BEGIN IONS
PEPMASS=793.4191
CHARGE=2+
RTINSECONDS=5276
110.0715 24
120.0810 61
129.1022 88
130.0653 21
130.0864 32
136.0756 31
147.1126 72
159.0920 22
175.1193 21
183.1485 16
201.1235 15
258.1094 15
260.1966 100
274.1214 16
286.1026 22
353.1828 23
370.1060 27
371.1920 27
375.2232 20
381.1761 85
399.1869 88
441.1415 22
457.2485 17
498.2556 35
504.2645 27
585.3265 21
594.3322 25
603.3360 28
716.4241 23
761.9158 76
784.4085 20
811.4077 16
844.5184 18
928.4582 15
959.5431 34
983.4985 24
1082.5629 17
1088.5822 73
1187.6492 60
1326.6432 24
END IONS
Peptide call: EKEPVVAETVEEVK
Confidence in the match: fair, 70%
Peak assignments: y1 = 147.11, y3 = 375.22, y4 = 504.26, y5 = 603.34, b9 = 983.50, b10 = 1082.56, y1-H2O = 129.10, y1-NH3 = 130.09, y5-H2O = 585.33, precursor-H2O++ = 784.41

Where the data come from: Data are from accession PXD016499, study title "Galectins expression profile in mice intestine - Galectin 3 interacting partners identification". Sample organism: Mus musculus. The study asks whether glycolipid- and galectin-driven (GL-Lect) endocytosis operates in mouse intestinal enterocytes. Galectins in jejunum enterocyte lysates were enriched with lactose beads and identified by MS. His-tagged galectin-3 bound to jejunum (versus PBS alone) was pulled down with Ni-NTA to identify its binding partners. Experimental condition: strain: C57BL/6; material: jejunum enterocytes. Peptides were produced with trypsin as the protease. Method used for fragmentation: HCD.